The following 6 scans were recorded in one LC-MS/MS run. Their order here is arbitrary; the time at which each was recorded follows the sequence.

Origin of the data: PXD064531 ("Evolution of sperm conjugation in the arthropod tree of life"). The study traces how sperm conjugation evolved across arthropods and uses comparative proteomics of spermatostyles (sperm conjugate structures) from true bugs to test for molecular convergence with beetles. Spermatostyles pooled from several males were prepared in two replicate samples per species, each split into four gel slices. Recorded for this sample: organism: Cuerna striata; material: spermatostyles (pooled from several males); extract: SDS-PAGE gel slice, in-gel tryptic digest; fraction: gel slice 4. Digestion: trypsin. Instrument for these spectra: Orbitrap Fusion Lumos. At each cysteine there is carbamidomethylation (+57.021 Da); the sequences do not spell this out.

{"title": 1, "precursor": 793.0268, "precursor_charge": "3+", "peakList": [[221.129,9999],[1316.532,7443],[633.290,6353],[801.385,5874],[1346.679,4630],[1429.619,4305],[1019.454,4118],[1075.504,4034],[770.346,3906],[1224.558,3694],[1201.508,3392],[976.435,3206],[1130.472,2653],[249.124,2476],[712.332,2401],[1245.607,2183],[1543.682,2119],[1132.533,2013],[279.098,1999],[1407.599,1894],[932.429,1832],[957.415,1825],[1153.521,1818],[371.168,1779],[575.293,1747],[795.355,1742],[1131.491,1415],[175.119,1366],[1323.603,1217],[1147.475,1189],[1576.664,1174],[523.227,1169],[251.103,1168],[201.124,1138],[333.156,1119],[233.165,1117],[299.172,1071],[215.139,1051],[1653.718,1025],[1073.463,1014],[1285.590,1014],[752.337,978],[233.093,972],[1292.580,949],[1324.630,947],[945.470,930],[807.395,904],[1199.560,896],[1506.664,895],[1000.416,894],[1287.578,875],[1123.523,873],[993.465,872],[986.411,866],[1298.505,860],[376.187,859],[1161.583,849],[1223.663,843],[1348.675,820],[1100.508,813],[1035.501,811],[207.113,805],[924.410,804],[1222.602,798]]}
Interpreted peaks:
mz,ion
575.293,y4
801.385,y6
932.429,y7
1019.454,y8
1132.533,y9
1292.580,y10
1407.599,y11
1506.664,y12
1653.718,y13
993.465,y16^2+
279.098,b2
1576.664,b13
251.103,a2
299.172,internal LGQ
333.156,internal GQF
Match: YDLGQFFVDCLSMPEHYQK
How sure: high
Competing matches: none in contention
Likely interfering peptide: TFGEAAGHPDGLAVLGVFLDAGSTDHPEMEK, charge 4, m/z 792.88; its peaks: b2 249.124, y5 633.290, y6 770.346, y10 1130.472, b12 1153.521, y11 1201.508, b13 1224.558, y12 1316.532, y13 1429.619
Recorded at 105.8 min

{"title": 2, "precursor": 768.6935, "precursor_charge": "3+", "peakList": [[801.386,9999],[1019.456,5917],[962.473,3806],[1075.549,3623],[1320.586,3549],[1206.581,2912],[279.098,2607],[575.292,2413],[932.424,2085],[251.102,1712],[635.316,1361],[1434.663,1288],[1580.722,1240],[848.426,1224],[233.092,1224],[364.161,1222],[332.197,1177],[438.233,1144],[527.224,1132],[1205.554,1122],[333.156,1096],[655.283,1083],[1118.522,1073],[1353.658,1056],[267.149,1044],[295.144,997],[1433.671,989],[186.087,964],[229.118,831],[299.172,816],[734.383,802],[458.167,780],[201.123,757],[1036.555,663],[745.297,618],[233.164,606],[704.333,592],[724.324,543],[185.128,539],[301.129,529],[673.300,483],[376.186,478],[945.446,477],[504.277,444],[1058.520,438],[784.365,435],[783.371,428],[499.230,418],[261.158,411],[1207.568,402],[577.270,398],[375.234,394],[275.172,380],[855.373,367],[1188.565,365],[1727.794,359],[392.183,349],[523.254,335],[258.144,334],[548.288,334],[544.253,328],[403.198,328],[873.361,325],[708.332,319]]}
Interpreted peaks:
mz,ion
275.172,y2
438.233,y3
575.292,y4
704.333,y5
801.386,y6
932.424,y7
1019.456,y8
1118.522,y9
1205.554,y10
1320.586,y11
1433.671,y12
1580.722,y13
1727.794,y14
279.098,b2
392.183,b3
577.270,b5
724.324,b6
258.144,y2-NH3
783.371,y6-H2O
784.365,y6-NH3
708.332,y12-H2O^2+
251.102,a2
186.087,internal GQ
201.123,internal DL-CO
229.118,internal DL
233.164,internal FL-CO
261.158,internal FL
267.149,internal FF-CO
295.144,internal FF
299.172,internal LGQ
301.129,internal HY
333.156,internal GQF
364.161,internal PEH
376.186,internal FLD
523.254,internal FFLD
527.224,internal PEHY
655.283,internal PEHYQ
1434.663,y12 M+1
Match: YDLGQFFLDSVSMPEHYQK
How sure: high
Competing matches: none in contention
Recorded at 106.7 min

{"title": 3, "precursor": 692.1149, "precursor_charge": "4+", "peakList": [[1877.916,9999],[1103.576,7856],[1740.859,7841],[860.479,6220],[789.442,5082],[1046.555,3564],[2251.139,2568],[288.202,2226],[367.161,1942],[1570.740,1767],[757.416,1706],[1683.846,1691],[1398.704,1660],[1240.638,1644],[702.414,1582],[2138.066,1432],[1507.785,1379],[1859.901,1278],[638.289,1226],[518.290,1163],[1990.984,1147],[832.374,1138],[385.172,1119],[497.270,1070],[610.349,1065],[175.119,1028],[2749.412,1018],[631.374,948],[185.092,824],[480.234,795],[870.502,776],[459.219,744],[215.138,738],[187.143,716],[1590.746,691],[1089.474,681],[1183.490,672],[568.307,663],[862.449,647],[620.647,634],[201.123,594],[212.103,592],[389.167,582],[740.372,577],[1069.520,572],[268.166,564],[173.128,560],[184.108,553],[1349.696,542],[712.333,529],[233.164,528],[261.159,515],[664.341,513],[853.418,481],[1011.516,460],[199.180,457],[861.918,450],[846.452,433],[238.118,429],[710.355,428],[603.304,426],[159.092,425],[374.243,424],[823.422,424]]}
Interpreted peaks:
mz,ion
175.119,y1
288.202,y2
518.290,y4
631.374,y5
702.414,y6
789.442,y7
860.479,y8
1046.555,y9
1103.576,y10
1240.638,y11
1398.704,y13
1570.740,y15
1683.846,y16
1740.859,y17
1877.916,y18
1990.984,y19
664.341,y19^3+
2138.066,y20
2251.139,y21
861.918,y17-H2O^2+
1859.901,y18-H2O
212.103,b2-H2O
385.172,b4-NH3
497.270,b5-H2O
610.349,b6-H2O
757.416,b7-H2O
870.502,b8-H2O
1507.785,b15-H2O
823.422,b16-NH3^2+
187.143,internal TL-CO
215.138,internal TL
233.164,internal IF-CO
261.159,internal IF
374.243,internal LIF
159.092,W immonium
Match: QTATLIFLHGLGDTGHGWASAITEIR
How sure: high
Competing matches: none in contention
Recorded at 105.8 min

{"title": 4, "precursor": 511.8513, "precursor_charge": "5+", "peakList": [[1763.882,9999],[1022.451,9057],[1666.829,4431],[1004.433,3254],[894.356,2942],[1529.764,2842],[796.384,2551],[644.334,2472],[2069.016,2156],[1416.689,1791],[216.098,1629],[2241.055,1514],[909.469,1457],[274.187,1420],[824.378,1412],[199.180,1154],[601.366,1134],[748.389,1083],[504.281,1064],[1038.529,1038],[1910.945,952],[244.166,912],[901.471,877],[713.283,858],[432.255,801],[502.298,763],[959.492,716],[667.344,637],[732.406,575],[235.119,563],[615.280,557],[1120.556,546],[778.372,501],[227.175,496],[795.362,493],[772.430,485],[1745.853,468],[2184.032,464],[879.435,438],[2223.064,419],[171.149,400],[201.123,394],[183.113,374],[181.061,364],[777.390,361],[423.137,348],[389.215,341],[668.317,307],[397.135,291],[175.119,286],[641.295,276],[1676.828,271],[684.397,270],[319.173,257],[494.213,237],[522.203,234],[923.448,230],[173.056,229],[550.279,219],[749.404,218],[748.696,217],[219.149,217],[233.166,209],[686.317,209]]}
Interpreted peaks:
mz,ion
175.119,y1
319.173,y3
432.255,y4
644.334,y6
772.430,y7
901.471,y8
1038.529,y9
1416.689,y12
1529.764,y13
1666.829,y14
1763.882,y15
1910.945,y16
2069.016,y18
2184.032,y19
2241.055,y20
216.098,b2
1745.853,y15-H2O
2223.064,y20-H2O
173.056,internal GD
183.113,internal LS-H2O
201.123,internal LS
235.119,internal PH
Match: SQVGDGTFPHLSQYHEKPDISGR
How sure: high
Competing matches: none in contention
Likely interfering peptide: SGMM[Oxidation]VIDVR, charge 2, m/z 512.25; its peaks: y2 274.187, y3 389.215, b4 423.137, y4 502.298, b5 522.203, y5 601.366, y7 879.435
Recorded at 62.9 min

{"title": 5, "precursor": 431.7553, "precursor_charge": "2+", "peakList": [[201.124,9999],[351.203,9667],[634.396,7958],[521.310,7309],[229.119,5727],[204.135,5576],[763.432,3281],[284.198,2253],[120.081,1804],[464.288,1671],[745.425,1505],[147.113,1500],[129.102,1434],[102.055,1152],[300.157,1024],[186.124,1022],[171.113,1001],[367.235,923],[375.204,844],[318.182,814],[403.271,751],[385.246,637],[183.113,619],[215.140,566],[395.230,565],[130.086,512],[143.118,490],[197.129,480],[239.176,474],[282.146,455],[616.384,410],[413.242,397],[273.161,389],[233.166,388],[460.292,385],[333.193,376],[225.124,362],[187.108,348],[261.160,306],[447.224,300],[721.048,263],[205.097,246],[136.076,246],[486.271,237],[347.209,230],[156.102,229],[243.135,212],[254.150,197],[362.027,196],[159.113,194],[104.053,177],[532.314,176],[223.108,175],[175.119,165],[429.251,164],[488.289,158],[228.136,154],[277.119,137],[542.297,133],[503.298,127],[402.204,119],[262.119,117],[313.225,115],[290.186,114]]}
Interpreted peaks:
mz,ion
147.113,y1
204.135,y2
351.203,y3
464.288,y4
521.310,y5
261.160,y5^2+
634.396,y6
763.432,y7
229.119,b2
129.102,y1-H2O
130.086,y1-NH3
186.124,y2-H2O
187.108,y2-NH3
333.193,y3-H2O
745.425,y7-H2O
201.124,a2
143.118,internal IG-CO
171.113,internal IG
205.097,internal FG
215.140,internal EI-CO
225.124,internal EI-H2O
243.135,internal EI
282.146,internal EIG-H2O
284.198,internal IGL
300.157,internal EIG
318.182,internal GLF
375.204,internal GLFG
413.242,internal EIGL
102.055,E immonium
120.081,F immonium
Match: VEIGLFGK
How sure: high
Competing matches: none in contention
Recorded at 75.2 min

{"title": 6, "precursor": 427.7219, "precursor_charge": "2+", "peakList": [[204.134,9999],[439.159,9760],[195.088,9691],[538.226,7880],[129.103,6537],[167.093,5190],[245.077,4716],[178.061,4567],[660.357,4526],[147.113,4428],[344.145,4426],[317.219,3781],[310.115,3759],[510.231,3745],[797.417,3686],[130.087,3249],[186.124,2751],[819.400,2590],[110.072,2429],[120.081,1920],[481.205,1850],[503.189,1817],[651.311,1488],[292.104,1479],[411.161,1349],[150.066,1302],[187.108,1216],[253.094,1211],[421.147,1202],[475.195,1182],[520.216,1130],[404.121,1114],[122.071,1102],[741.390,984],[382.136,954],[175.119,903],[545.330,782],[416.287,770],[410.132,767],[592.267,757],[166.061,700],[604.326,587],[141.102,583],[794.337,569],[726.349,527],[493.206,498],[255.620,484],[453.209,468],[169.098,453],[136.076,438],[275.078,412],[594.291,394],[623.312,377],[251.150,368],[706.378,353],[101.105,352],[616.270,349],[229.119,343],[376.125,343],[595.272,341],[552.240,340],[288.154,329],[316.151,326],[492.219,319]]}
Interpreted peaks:
mz,ion
147.113,y1
204.134,y2
317.219,y3
416.287,y4
545.330,y5
660.357,y6
797.417,y7
195.088,b2
310.115,b3
439.159,b4
538.226,b5
651.311,b6
129.103,y1-H2O
130.087,y1-NH3
186.124,y2-H2O
187.108,y2-NH3
292.104,b3-H2O
421.147,b4-H2O
520.216,b5-H2O
167.093,a2
411.161,a4
510.231,a5
623.312,a6
229.119,internal EV
245.077,internal DE
253.094,internal HD
344.145,internal DEV
382.136,internal HDE
481.205,internal HDEV
110.072,H immonium
Match: GHDEVIGK
How sure: high
Competing matches: none in contention
Recorded at 23.8 min